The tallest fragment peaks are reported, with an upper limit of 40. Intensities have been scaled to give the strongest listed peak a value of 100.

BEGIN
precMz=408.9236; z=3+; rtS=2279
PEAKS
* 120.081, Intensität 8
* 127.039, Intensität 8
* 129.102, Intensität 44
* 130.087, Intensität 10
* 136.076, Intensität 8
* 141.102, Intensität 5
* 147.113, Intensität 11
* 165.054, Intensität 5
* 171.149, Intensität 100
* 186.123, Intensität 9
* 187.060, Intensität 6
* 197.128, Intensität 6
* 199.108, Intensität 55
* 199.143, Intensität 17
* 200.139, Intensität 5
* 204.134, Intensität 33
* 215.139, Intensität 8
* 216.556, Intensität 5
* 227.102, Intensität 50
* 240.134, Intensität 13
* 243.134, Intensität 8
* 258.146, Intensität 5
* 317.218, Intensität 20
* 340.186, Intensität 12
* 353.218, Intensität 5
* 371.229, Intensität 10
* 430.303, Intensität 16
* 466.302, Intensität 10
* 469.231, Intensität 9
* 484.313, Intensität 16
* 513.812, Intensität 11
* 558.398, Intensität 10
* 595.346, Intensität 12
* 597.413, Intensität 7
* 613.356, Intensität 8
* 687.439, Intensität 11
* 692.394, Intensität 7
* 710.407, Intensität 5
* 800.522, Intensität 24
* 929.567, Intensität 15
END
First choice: VVPELEKLLGK
Probability: 99%
Modified residues: none; Monoisotopic mass: 1223.7489 Da; Matched intensity: 85%; Backbone bonds with an ion: 9 of 10; Termini: one end was not made by the enzyme
Fragment assignments: y1-H2O (129.102), y1-NH3 (130.087), y1 (147.113), a2 (171.149), y2-H2O (186.123), VP internal (197.128), PE-CO internal (199.108), b2 (199.143), y2 (204.134), EL-CO internal (215.139), PE internal (227.102), EK-H2O internal (240.134), EL internal (243.134), EK internal (258.146), y3 (317.218), PEL internal (340.186), LEK-H2O internal (353.218), LEK internal (371.229), y4 (430.303), PELE internal (469.231), LEKL internal (484.313), y9^2 (513.812), y5 (558.398), y6 (687.439), PELEKL internal (710.407), y7 (800.522), y8 (929.567)

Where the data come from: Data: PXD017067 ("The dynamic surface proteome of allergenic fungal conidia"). Conditions of this sample: organism: Alternaria alternata; material: resting conidia. Digestion of the proteins employed trypsin. Spectra from Q Exactive.